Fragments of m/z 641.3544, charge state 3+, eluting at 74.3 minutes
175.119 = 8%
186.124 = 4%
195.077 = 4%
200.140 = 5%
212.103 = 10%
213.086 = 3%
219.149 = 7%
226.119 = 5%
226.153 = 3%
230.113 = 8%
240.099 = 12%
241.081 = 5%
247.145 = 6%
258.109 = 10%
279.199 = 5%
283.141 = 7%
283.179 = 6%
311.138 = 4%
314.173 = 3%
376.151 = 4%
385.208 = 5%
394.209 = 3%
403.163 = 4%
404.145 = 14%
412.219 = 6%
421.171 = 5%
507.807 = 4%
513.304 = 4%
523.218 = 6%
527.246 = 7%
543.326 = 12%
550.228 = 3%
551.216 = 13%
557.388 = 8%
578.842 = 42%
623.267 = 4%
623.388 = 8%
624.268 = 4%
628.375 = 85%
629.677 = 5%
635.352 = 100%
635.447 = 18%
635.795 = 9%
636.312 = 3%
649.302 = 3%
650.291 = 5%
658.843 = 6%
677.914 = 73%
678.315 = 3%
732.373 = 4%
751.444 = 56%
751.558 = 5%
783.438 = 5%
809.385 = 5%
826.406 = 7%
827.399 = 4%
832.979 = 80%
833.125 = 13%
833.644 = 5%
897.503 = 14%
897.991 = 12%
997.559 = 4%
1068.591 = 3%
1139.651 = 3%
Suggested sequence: QEYFVVAATLQDIIRR
Assignment confidence: near certain
Modified residues: none | Calculated mass: 1921.0421 Da | Precursor error: -0.4 ppm | Share of listed intensity explained: 74% | Bonds covered: 10 of 15 | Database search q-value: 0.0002 | Measured neutral mass: 1921.041 Da
Peaks accounted for: 175.119 y1 | 219.149 internal-FV-CO | 230.113 a2 | 240.099 b2-H2O | 241.081 b2-NH3 | 247.145 internal-FV | 258.109 b2 | 279.199 y4(2+) | 311.138 internal-YF | 403.163 b3-H2O | 404.145 b3-NH3 | 421.171 b3 | 507.807 y8(2+) | 543.326 y9(2+) | 550.228 b4-H2O | 551.216 b4-NH3 | 557.388 y4 | 578.842 y10(2+) | 628.375 y11(2+) | 635.352 prec-H2O(3+) | 649.302 b5-H2O | 650.291 b5-NH3 | 677.914 y12(2+) | 751.444 y13(2+) | 783.438 y6-NH3 | 832.979 y14(2+) | 897.503 y15(2+) | 1139.651 y10-NH3

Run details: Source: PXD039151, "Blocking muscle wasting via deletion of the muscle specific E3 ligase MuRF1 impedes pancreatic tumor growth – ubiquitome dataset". The specimen is from Mus musculus. Sample conditions: material: tibialis anterior muscle (pooled); extract: diGly (K-ε-GG) ubiquitin remnant peptide enrichment. Proteolysis was carried out with trypsin. Fragmentation was carried out by HCD, with Orbitrap Fusion Lumos as the instrument.